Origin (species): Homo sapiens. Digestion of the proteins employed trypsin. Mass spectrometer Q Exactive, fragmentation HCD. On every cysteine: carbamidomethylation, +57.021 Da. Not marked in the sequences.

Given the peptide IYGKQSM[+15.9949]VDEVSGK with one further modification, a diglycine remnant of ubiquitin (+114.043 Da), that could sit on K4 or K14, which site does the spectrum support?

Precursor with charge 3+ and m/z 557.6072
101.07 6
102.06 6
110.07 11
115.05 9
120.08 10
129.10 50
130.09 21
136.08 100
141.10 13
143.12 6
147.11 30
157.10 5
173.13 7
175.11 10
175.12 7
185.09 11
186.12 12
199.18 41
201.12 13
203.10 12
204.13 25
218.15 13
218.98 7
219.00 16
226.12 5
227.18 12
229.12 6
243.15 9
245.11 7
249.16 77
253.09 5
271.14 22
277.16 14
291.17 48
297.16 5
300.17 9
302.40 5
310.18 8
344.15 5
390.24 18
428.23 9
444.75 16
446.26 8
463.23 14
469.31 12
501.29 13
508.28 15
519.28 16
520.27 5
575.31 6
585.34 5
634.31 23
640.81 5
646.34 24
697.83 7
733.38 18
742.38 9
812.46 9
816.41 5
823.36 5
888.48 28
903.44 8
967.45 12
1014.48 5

For y1 at 147.11, y2 at 204.13 and y3 at 291.17, K4 gives a match and placement on K14 gives none. Position of the modification: K4. Written out: IYGK[+114.0429]QSM[+15.9949]VDEVSGK.

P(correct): 99%
Peak assignments:
| m/z | ion |
|---|---|
| 136.08 | imm(Y) |
| 249.16 | a2 |
| 129.10 | y1-H2O |
| 291.17 | y3 |
| 147.11 | y1 |
| 204.13 | y2 |
| 634.31 | y6 |
| 130.09 | y1-NH3 |
| 733.38 | y7 |
| 390.24 | y4 |
| 519.28 | y5 |
| 277.16 | b2 |
| 463.23 | internal YGK[+114.0429] |
| 201.12 | internal EV-CO |
| 186.12 | y2-H2O |
| 967.45 | y9 |
| 300.17 | internal GK[+114.0429] |
| 428.23 | internal GK[+114.0429]Q |
| 903.44 | y9-CH4SO |
| 697.83 | y12 2+ |
| 102.06 | imm(E) |
| 229.12 | internal EV |
| 101.07 | imm(Q) |
| 816.41 | y8-CH4SO |
| 344.15 | internal VDE |